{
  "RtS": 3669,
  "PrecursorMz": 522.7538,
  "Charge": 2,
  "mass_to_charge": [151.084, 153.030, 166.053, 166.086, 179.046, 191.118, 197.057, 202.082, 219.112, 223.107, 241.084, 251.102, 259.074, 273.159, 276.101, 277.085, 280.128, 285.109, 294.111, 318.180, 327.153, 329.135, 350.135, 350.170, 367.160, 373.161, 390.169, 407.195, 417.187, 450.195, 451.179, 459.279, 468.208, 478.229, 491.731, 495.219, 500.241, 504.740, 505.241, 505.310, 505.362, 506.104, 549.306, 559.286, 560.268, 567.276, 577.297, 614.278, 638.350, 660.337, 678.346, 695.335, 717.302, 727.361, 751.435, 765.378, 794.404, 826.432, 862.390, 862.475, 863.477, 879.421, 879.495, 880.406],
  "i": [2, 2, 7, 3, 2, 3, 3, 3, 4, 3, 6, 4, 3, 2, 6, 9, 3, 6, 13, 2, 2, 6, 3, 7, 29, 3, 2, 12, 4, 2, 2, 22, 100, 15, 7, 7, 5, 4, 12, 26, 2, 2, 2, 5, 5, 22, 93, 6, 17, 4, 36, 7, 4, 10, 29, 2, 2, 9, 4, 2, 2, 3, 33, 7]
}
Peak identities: 166.086: y1 +F, 280.128: y2 +N, 367.160: y3 +S, 468.208: y4 +T, 567.276: y5 +V, 695.335: y6 +Q, 794.404: y7 +V, 251.102: b2 +SY, 350.170: b3 +V, 478.229: b4 +Q, 577.297: b5 +V, 678.346: b6 +T, 765.378: b7 +S, 879.421: b8 +N, 350.135: y3-NH3, 450.195: y4-H2O, 451.179: y4-NH3, 559.286: b5-H2O, 560.268: b5-NH3, 660.337: b6-H2O, 862.390: b8-NH3, 223.107: a2, 549.306: a5, 202.082: internal SN
Sequence: SYVQVTSNF
Match probability: 0.99
Next best: none
PTMs: none
Molecular formula: C47H69N11O16
Monoisotopic mass: 1043.4924 Da
Intensity explained: 54%
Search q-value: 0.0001
Observed mass: 1043.493 Da
Order taken from the database: S1-Y2
Probably mixed in: FAVLEDHTL, charge 2, m/z 522.77; its peaks: 219.112: b2, 318.180: b3, 614.278: y5, 727.361: y6, 826.432: y7

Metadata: The sample originates from Homo sapiens. Recorded for this sample: material: brain tumor tissue; clinical group: medulloblastoma; extract: HLA class I immunoprecipitation (W6/32). Undigested sample; no protease applied. These are CID spectra acquired on Orbitrap Fusion Lumos.